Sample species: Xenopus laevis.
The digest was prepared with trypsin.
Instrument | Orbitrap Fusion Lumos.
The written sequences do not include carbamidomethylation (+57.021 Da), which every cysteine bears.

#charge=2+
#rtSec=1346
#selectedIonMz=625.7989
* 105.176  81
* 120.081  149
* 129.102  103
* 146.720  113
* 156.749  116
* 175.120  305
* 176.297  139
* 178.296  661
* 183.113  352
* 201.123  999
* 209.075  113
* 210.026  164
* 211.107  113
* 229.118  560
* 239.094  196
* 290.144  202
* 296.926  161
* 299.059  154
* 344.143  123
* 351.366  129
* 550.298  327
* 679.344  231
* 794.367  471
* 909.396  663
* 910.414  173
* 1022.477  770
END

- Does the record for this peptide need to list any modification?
  No, nothing to report.

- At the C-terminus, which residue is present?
  Arginine, symbol R.

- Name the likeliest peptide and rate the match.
  EVLDDEFLDR, 99%

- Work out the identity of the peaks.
  120.081,imm(F)
175.120,y1
201.123,a2
211.107,b2-H2O
229.118,b2
290.144,y2
344.143,int(LDD)
550.298,y4
679.344,y5
794.367,y6
909.396,y7
1022.477,y8

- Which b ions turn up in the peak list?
  b2.